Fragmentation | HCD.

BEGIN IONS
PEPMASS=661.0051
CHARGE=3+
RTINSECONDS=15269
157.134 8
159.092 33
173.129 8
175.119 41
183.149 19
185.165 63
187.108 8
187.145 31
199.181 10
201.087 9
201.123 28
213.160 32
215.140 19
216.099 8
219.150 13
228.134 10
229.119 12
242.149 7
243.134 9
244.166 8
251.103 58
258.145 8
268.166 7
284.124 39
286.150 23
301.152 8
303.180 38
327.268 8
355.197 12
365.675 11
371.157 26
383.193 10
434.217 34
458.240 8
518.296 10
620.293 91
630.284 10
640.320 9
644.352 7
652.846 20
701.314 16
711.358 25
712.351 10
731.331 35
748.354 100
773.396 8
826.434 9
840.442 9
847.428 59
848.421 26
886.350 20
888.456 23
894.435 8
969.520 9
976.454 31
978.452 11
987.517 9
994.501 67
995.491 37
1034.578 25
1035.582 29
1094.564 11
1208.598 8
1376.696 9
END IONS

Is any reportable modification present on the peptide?
No.

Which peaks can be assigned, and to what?
175.119,y1 +R
303.180,y2 +Q
434.217,y3 +M
620.293,y4 +W
748.354,y5 +Q
847.428,y6 +V
994.501,y7 +F
1208.598,y9 +DV
640.320,y10 2+ +A
1376.696,y11 +P
213.160,b2 +LV
518.296,b5 +TGF
888.456,b9
987.517,b10 +V
286.150,y2-NH3
731.331,y5-NH3
969.520,b10-H2O
185.165,a2
173.129,VT-CO internal
201.123,VT internal
228.134,VQ internal
258.145,VTG internal
284.124,PAD internal
371.157,SPAD internal
383.193,PADV internal
159.092,immonium W

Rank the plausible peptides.
LVTGFSPADVFVQWMQR (0.99)

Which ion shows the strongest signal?
Peak at m/z 748.354, assigned y5: the last 5 residues (QWMQR), charge 1+.